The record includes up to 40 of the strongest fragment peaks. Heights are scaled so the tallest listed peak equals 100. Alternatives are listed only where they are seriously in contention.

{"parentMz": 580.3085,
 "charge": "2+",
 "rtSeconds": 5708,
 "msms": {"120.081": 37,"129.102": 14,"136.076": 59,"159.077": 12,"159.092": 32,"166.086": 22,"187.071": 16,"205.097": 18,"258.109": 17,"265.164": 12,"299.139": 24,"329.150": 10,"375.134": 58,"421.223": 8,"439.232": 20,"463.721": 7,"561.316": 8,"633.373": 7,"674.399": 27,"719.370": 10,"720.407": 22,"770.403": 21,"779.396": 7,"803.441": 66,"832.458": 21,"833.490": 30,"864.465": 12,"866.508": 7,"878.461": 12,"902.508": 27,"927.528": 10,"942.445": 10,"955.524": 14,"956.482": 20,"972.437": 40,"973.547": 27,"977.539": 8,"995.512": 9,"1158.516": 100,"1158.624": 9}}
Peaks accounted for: 205.10 = y1; 561.32 = y4; 674.40 = y5; 803.44 = y6; 902.51 = y7; 973.55 = y8; 187.07 = b2; 258.11 = b3; 955.52 = b9; 159.08 = a2; 927.53 = a9; 159.09 = immonium W
Candidate peptides:
1. GEAVELRSLW [0.99]
Taxon: Homo sapiens | Observed mass: 1158.602 Da | Stretches of unproven order: G1-E2, R7-L9

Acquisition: The material is from Homo sapiens. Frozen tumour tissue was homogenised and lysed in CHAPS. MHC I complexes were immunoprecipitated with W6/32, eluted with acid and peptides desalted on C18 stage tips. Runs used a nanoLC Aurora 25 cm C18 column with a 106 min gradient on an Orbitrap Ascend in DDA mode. Sample details: material: primary tumor tissue (sigmoid colon); clinical group: colon adenocarcinoma; extract: HLA class I peptides (W6/32 immunoprecipitation). A protease was not used on the sample before the peptides were measured. Instrument used: Orbitrap Ascend.